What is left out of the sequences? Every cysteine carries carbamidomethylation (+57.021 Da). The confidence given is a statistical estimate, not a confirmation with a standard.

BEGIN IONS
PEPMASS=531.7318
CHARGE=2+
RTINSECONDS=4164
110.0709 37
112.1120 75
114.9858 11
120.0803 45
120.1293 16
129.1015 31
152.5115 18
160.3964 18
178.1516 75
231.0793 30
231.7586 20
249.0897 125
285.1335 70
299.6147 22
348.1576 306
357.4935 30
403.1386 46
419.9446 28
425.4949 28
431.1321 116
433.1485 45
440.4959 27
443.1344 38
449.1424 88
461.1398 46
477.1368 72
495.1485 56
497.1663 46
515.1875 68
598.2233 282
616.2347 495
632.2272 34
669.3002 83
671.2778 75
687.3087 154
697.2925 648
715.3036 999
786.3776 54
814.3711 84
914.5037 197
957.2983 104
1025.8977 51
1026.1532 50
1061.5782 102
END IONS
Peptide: M[Oxidation]TVSAYNNF
Confidence in the match: very likely, 90%
Precursor error: +0.2 ppm | Intensity explained: 44% | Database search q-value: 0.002 | Taxon: Homo sapiens | Stretches of unproven order: M1-T2, S4-F9
Matched peaks: y6 = 715.3036; y7 = 814.3711; b2 = 249.0897; b3 = 348.1576; y6-H2O = 697.2925; b2-H2O = 231.0793; F immonium = 120.0803

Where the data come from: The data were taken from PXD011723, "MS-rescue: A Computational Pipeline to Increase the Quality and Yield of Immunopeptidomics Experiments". Sample: Homo sapiens. Digestion: none; peptides measured without protease treatment. Recorded on Orbitrap Fusion Lumos.